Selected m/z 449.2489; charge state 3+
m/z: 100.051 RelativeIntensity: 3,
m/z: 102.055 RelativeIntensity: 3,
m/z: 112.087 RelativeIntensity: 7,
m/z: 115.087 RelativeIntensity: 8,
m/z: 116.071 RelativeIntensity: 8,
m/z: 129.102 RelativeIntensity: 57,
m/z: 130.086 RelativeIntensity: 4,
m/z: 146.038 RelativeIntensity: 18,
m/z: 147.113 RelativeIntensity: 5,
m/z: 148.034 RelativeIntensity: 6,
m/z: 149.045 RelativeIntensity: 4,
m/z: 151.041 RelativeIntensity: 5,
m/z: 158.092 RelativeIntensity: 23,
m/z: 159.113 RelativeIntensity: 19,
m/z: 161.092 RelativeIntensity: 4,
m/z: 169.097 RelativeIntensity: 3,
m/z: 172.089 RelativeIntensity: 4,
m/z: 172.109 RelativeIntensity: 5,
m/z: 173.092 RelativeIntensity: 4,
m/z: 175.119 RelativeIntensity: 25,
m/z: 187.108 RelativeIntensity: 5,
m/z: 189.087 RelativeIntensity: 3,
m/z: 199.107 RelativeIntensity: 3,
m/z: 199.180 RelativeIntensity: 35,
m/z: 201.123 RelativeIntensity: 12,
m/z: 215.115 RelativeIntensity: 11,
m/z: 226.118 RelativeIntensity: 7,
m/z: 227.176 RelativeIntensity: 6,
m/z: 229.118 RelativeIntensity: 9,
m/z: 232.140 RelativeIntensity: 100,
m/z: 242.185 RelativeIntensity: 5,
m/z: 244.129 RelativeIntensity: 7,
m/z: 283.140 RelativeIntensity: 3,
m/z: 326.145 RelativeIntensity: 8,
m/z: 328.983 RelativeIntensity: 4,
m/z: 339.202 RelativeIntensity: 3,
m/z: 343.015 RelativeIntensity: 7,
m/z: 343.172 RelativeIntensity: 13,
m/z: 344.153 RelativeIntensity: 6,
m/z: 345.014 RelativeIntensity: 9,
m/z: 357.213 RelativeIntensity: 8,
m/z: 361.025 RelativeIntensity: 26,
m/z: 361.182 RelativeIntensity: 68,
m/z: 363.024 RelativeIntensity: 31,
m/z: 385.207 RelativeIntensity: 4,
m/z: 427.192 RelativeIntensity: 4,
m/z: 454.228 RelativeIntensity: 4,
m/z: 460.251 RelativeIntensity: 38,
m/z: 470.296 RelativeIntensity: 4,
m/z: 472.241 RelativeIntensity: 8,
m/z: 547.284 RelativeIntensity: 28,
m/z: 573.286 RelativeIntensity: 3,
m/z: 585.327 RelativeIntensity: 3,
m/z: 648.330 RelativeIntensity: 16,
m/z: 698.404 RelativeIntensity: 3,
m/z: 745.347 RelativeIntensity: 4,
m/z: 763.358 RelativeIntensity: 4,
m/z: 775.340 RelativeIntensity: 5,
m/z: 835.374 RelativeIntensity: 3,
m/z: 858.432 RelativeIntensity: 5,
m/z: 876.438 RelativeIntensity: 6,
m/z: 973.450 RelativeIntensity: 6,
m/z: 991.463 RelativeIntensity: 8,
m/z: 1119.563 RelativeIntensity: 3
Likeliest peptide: ILKDLDTSVEGR
Probability correct: 0.99
Alternative assignments: none
Formula: C57H100N16O21
Monoisotopic mass: 1344.7249 Da
Intensity explained: 67%
Backbone bonds with an ion: 10 of 11
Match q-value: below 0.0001
Source protein: Hypoxanthine phosphoribosyltransferase (hpt, A0A0B6AB37)
Protein's organism: Priestia megaterium
Precursor neutral mass: 1344.725 Da
Order not shown by the fragments: none
Assignments: 102.055 [immonium E], 112.087 [immonium R-NH3], 158.092 [y1-NH3], 159.113 [int(SV-CO)], 161.092 [int(TS-CO)], 169.097 [int(SV-H2O)], 172.089 [y3-H2O²⁺], 175.119 [y1], 187.108 [int(SV)], 189.087 [int(TS)], 199.180 [a2], 201.123 [int(DL-CO)], 215.115 [y2-NH3], 227.176 [b2], 229.118 [int(DL)], 232.140 [y2], 242.185 [int(LK)], 244.129 [int(KD)], 343.172 [y3-H2O], 344.153 [y3-NH3], 357.213 [int(LKD)], 361.182 [y3], 460.251 [y4], 470.296 [b4], 472.241 [int(KDLD)], 547.284 [y5], 648.330 [y6], 698.404 [b6], 745.347 [y7-H2O], 763.358 [y7], 858.432 [y8-H2O], 876.438 [y8], 973.450 [y9-H2O], 991.463 [y9], 1119.563 [y10]

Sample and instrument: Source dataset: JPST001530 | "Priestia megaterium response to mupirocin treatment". Species sampled: Priestia megaterium NBRC 15308 = ATCC 14581. Conditions of this sample: strain: NBRC 15308 (ATCC 14581). The protease here was trypsin. For these measurements the instrument was Q Exactive.